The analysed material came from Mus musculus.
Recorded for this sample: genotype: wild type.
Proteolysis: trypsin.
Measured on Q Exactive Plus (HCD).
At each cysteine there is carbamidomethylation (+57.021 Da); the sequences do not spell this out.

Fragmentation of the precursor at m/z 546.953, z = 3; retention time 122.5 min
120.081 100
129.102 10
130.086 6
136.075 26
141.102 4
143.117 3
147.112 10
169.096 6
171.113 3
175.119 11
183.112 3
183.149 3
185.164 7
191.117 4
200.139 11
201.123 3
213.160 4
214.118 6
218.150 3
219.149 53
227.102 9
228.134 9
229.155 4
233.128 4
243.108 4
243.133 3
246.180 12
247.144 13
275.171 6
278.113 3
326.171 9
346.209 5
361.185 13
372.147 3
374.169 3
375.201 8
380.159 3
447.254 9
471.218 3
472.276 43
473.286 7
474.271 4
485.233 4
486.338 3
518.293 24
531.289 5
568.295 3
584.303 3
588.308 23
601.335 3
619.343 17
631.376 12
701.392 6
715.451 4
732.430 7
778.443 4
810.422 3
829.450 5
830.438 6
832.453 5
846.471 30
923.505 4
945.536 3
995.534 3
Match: INQEVYNFLATAGAK [secure, 99%]
Modified residues: none; Elemental formula: C74H115N19O23; Monoisotopic mass: 1637.8413 Da; Backbone bonds with an ion: 11 of 14; Termini: one end was not made by the enzyme; Order not fixed by the main ion series: I1-N2, Q3-E4, Y6-N7
Ion assignments: {"F immonium": 120.081, "Y immonium": 136.075, "y(6)": 518.293, "y(7)": 631.376, "a(2)": 200.139, "y(1)": 147.112, "y(1)-H2O": 129.102, "b(2)": 228.134, "y(5)": 447.254, "int NFL": 375.201, "y(3)": 275.171, "y(1)-NH3": 130.086, "y(4)": 346.209, "y(8)": 778.443, "b(4)": 485.233, "y(2)-NH3": 201.123, "y(2)": 218.150, "int NQEV": 471.218, "b(5)": 584.303}